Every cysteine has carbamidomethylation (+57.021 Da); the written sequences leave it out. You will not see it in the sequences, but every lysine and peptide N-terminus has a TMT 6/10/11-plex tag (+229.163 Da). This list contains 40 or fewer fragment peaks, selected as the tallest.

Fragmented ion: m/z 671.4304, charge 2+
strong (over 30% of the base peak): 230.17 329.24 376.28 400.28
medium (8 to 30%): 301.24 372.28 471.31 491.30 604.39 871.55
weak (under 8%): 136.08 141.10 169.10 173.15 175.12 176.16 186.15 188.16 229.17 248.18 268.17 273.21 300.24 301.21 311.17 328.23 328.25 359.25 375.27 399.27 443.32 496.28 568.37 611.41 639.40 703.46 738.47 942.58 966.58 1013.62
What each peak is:
y(1) +K: 376.28
y(2) +D: 491.30
y(3) +L: 604.39
y(4) +V: 703.46
y(6) +PA: 871.55
y(7) +A: 942.58
y(8) +A: 1013.62
b(1) +V: 329.24
b(2) +A: 400.28
b(3) +A: 471.31
b(4) +P: 568.37
b(5) +A: 639.40
b(6) +V: 738.47
b(8) +LD: 966.58
y(1)-NH3: 359.25
a(1): 301.24
a(2): 372.28
a(3): 443.32
a(5): 611.41
int. AP-CO: 141.10
int. AP: 169.10
int. PAV: 268.17
int. AAPA: 311.17
int. PAVLD: 496.28
cleaved tag: 230.17
Rank 1: VAAPAVLDK
Match confidence: very strong, 99%
Modified residues: only the fixed ones
Elemental formula: C56[13C]8H110N12[15N]2O16
Monoisotopic mass: 1340.8433 Da
Share of listed intensity explained: 88%
Precursor neutral mass: 1340.846 Da

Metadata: The sample was taken from Emiliania huxleyi. Cells sonicated in SDS buffer, FASP/on-filter tryptic digest, TMT labelling, C18 desalting; nanoLC (EASY-nLC 1000, C18, 4 h gradient) on Q Exactive HF. The proteins underwent trypsin digestion. How were the spectra acquired? On Q Exactive HF, using HCD.